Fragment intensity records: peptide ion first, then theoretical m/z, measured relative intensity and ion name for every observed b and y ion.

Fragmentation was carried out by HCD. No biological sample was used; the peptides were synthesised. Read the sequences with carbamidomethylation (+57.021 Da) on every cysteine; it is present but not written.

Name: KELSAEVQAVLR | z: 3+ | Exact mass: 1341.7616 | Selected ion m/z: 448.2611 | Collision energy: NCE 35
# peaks
956.505 : 1 b9
885.468 : 2 b8
814.478 : 1 y7
757.409 : 14 b7
685.436 : 10 y6
658.341 : 66 b6
586.367 : 73 y5
529.298 : 24 b5
458.309 : 100 y4
387.271 : 34 y3
379.208 : 1 b7++
371.229 : 7 b3
343.221 : 1 y6++
329.674 : 1 b6++
293.687 : 1 y5++
288.203 : 24 y2
258.145 : 5 b2
229.658 : 1 y4++
194.139 : 2 y3++
175.119 : 29 y1
$$$$

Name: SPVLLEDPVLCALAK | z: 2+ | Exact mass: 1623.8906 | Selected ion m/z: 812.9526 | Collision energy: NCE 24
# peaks
1440.813 : 15 y13
1341.745 : 35 y12
1228.661 : 62 y11
1115.577 : 100 y10
986.534 : 52 y9
871.507 : 81 y8
754.398 : 48 b7
639.371 : 38 b6
562.302 : 12 y5
510.329 : 50 b5
397.245 : 83 b4
284.160 : 64 b3
218.150 : 13 y2
185.092 : 9 b2
147.113 : 17 y1
$$$$

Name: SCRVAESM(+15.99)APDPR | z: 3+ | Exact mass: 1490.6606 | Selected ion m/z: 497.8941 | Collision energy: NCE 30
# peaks
1008.424 : 4 b9
937.387 : 6 b8
790.351 : 11 b7
789.356 : 2 y7
703.319 : 13 b6
702.324 : 2 y6
574.277 : 6 b5
555.289 : 12 y5
503.239 : 2 b4
484.251 : 14 y4
469.197 : 5 b8++
404.171 : 4 b3
395.679 : 5 b7++
272.172 : 100 y2
242.629 : 10 y4++
175.119 : 12 y1
$$$$

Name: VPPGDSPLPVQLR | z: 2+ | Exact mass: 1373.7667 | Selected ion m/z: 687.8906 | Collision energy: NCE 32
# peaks
1275.706 : 1 y12
1178.653 : 38 y11
1081.600 : 4 y10
1024.579 : 2 y9
909.552 : 12 y8
860.451 : 1 b9
822.520 : 10 y7
763.398 : 1 b8
725.467 : 1 y6
650.314 : 1 b7
638.356 : 100 y12++
612.383 : 7 y5
589.830 : 14 y11++
553.262 : 1 b6
515.330 : 1 y4
466.230 : 1 b5
455.279 : 1 y8++
416.262 : 1 y3
411.763 : 1 y7++
351.203 : 1 b4
294.181 : 1 b3
288.203 : 1 y2
197.128 : 12 b2
175.119 : 2 y1
$$$$

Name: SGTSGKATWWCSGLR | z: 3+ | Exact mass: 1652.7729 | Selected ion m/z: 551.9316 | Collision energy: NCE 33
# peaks
1136.531 : 11 y9
1065.493 : 11 y8
1062.500 : 1 b10
876.421 : 10 b9
783.878 : 3 y14++
778.366 : 46 y6
755.367 : 6 y13++
704.843 : 11 y12++
690.342 : 9 b8
661.327 : 8 y11++
632.816 : 3 y10++
592.287 : 100 y5
533.250 : 1 y8++
518.257 : 4 b6
432.257 : 55 y4
389.687 : 6 y6++
345.224 : 14 y3
296.647 : 7 y5++
295.151 : 1 b7++
288.203 : 3 y2
246.108 : 6 b3
175.119 : 17 y1
145.061 : 13 b2
$$$$

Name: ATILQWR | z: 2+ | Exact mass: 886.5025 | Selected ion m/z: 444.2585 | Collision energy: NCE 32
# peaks
816.473 : 6 y6
715.425 : 58 y5
602.341 : 100 y4
489.257 : 47 y3
399.260 : 1 b4
361.198 : 14 y2
358.216 : 1 y5++
301.674 : 2 y4++
286.176 : 2 b3
175.119 : 11 y1
173.092 : 15 b2
$$$$

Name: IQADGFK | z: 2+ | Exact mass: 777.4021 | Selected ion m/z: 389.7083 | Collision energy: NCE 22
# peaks
665.325 : 62 y6
632.304 : 1 b6
537.267 : 100 y5
466.230 : 7 y4
428.214 : 1 b4
351.203 : 13 y3
333.166 : 5 y6++
313.187 : 2 b3
294.181 : 1 y2
242.150 : 30 b2
147.113 : 4 y1
$$$$

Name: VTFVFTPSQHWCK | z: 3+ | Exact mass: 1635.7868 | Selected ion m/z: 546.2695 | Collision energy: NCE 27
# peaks
1289.609 : 2 y10
1190.541 : 21 y9
1043.473 : 20 y8
942.425 : 78 y7
845.372 : 6 y6
769.366 : 16 y12++
758.340 : 3 y5
718.843 : 52 y11++
695.376 : 1 b6
645.308 : 44 y10++
630.282 : 8 y4
595.774 : 77 y9++
594.329 : 1 b5
522.240 : 44 y8++
493.223 : 10 y3
471.716 : 100 y7++
447.260 : 4 b4
423.190 : 2 y6++
348.192 : 27 b3
315.644 : 1 y4++
307.143 : 10 y2
201.123 : 52 b2
147.113 : 7 y1
$$$$

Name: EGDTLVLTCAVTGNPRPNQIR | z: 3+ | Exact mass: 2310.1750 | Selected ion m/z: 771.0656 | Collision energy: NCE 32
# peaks
1063.063 : 2 y19++
1005.549 : 4 y18++
955.025 : 18 y17++
898.483 : 72 y16++
848.949 : 100 y15++
792.407 : 59 y14++
741.883 : 25 y13++
728.383 : 1 b7
661.868 : 6 y12++
627.357 : 4 y5
626.349 : 5 y11++
615.298 : 6 b6
576.815 : 3 y10++
526.291 : 4 y9++
516.230 : 8 b5
440.759 : 1 y7++
403.146 : 5 b4
302.098 : 4 b3
175.119 : 7 y1
$$$$

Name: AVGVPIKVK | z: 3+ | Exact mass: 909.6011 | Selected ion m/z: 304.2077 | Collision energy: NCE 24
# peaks
740.503 : 4 y7
584.413 : 62 y5
487.360 : 8 y4
420.289 : 4 y8++
374.276 : 8 y3
370.755 : 4 y7++
342.244 : 2 y6++
292.710 : 100 y5++
246.181 : 3 y2
228.134 : 1 b3
171.113 : 10 b2
147.113 : 3 y1
$$$$